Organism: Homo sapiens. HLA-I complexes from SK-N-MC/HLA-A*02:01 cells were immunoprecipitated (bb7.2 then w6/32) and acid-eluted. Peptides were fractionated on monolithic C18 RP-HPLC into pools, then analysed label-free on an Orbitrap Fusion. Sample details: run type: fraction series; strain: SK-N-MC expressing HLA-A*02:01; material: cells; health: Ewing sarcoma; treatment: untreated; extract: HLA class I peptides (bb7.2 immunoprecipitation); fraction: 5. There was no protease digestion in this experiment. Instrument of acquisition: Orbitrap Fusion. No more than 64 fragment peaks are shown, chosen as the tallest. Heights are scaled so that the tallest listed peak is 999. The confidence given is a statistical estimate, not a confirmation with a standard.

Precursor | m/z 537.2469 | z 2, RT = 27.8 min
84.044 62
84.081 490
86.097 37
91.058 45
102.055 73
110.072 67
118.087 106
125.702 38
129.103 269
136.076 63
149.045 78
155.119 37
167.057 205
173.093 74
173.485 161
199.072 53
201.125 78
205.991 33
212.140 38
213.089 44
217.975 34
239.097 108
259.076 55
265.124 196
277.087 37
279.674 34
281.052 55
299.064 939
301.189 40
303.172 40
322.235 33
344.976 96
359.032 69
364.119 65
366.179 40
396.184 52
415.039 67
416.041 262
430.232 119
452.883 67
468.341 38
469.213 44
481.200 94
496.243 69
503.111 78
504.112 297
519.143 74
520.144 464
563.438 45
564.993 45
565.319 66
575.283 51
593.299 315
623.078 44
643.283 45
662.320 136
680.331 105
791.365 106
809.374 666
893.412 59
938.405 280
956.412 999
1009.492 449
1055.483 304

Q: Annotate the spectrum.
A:
y1	118.09
y2	265.12
y4	481.20
b3	301.19
b4	430.23
b5	593.30
b6	680.33
b7	809.37
b8	956.41
y2-CH4SO	201.13
b2-H2O	212.14
b5-H2O	575.28
b6-H2O	662.32
b7-H2O	791.37
b7-H2O++	396.18
b8-H2O	938.41
int. SEM[Oxidation]	364.12
imm(E-H2O)	84.04
imm(K-NH3)	84.08
imm(E)	102.06
imm(Y)	136.08

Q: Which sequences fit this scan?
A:
- KTAEYSEM[Oxidation]V | very high, 99%

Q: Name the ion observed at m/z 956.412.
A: Ion: b8. m/z: 956.412. Corresponds to the first 8 residues (KTAEYSEM), charge 1+.

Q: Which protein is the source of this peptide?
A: Intermembrane lipid transfer protein VPS13D (VPS13D, Q5THJ4), residues 1332 to 1340.

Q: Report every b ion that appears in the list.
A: b3, b4, b5, b6, b7 and b8.

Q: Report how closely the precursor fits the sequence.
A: The m/z calculates to 537.2446, so the error is +4.3 ppm.